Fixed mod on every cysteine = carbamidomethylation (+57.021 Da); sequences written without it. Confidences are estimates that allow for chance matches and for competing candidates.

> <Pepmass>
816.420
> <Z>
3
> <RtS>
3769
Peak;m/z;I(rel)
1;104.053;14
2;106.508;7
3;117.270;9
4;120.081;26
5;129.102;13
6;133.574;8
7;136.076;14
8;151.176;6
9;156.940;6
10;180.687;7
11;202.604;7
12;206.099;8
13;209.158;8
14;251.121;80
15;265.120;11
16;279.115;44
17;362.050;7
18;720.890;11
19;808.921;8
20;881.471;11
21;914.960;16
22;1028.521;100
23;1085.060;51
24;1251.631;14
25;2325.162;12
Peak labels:
y7: 881.471
y12^2: 720.890
y15^2: 914.960
y18^2: 1028.521
y19^2: 1085.060
b2: 279.115
a2: 251.121
imm(M): 104.053
imm(F): 120.081
imm(Y): 136.076
Sequence: MFIGGLSWDTSKKDLTEYLSR
P(correct): 0.90
Calculated monoisotopic mass: 2446.2202 Da; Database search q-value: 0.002; Protein match: Heterogeneous nuclear ribonucleoprotein D-like (HNRNPDL, O14979)

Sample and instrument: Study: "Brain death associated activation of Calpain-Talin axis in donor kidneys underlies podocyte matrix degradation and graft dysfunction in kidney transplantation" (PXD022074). The sample originates from Homo sapiens. Conditions of this sample: run type: fraction series; material: kidney cortex biopsy, pooled; fraction: gel slice 16. The proteins underwent trypsin digestion. The instrument was Q Exactive HF.